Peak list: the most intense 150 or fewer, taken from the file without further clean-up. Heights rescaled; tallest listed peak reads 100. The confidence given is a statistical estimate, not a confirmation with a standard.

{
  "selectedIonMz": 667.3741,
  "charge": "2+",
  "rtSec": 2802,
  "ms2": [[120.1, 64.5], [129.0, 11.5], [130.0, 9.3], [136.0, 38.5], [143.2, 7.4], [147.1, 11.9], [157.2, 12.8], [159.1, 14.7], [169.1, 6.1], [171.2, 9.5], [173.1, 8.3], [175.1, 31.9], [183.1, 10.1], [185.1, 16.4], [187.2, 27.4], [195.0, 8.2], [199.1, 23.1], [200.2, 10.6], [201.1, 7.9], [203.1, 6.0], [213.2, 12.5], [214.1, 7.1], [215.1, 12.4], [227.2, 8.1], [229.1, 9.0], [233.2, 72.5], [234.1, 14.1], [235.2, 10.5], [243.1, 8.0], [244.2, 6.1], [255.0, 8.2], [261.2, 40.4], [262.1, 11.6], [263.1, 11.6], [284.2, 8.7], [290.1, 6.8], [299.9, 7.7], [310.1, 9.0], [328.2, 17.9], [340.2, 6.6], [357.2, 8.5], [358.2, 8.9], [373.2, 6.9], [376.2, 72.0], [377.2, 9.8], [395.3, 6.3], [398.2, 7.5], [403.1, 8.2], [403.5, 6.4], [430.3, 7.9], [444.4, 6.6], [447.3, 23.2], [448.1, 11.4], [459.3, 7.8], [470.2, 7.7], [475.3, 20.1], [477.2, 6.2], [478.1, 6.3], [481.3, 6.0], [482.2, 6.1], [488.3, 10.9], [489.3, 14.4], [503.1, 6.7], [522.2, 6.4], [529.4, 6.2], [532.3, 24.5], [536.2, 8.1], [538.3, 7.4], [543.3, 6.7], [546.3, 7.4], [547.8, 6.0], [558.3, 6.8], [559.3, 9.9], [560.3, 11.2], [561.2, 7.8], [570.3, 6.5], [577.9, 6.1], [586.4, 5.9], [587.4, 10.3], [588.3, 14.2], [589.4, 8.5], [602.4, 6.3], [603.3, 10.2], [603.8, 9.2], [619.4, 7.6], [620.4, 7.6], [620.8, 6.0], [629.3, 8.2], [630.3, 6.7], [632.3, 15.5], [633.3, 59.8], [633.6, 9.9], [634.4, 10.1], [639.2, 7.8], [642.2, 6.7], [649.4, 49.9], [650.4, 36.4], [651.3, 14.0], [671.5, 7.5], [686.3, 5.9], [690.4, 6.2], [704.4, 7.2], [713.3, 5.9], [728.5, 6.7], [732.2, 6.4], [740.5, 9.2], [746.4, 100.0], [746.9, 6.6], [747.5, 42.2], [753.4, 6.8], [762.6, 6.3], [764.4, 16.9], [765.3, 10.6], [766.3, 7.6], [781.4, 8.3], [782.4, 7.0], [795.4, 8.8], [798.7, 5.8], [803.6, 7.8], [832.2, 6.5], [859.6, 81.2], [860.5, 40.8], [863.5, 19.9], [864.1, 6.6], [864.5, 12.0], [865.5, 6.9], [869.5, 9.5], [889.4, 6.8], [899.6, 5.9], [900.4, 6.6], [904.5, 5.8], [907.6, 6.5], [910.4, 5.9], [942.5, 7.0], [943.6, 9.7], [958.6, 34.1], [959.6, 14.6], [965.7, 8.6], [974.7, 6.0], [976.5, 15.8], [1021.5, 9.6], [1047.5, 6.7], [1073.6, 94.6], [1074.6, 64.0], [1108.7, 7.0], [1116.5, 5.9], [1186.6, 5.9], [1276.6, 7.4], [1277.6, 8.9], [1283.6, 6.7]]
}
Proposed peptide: FLDVLITEIDR
How sure: 99%
Next best: -
Elemental formula: C61H100N14O19 | Theoretical neutral mass: 1332.7289 Da | Mass error: +3.5 ppm | Backbone bonds with an ion: 10 of 10 | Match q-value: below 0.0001 | Protein: Transposase (Nmar_0904, A9A289) | Taxon: Nitrosopumilus maritimus | Precursor neutral mass: 1332.734 Da | Stretches of unproven order: none
Fragment annotation: 157.2 is y1-H2O+, 175.1 is y1+, 233.2 is a2+, 243.1 is b2-H2O+, 261.2 is b2+, 290.1 is y2+, 358.2 is b3-H2O+, 376.2 is b3+, 377.2 is b3+ 13C, 403.1 is y3+, 430.3 is y7++, 447.3 is a4+, 475.3 is b4+, 532.3 is y4+, 560.3 is a5+, 588.3 is b5+, 633.3 is y5+, 728.5 is y6-H2O+, 746.4 is y6+, 859.6 is y7+, 860.5 is y7+ 13C, 958.6 is y8+, 959.6 is y8+ 13C, 1073.6 is y9+, 1074.6 is y9+ 13C, 1186.6 is y10+

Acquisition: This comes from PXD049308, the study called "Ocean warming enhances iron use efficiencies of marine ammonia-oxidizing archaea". The sample was obtained from Nitrosopumilus maritimus SCM1. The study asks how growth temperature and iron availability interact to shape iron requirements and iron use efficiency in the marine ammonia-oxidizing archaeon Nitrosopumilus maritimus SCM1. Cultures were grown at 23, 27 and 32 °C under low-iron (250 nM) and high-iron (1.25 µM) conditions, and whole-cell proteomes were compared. Sample details: strain: SCM1; material: whole cells; medium: trace metal clean medium with 1 mM ammonia. Peptides were produced with trypsin as the protease. These spectra were measured on Orbitrap Fusion. Low-resolution MS/MS; allow 0.5 m/z on fragment masses.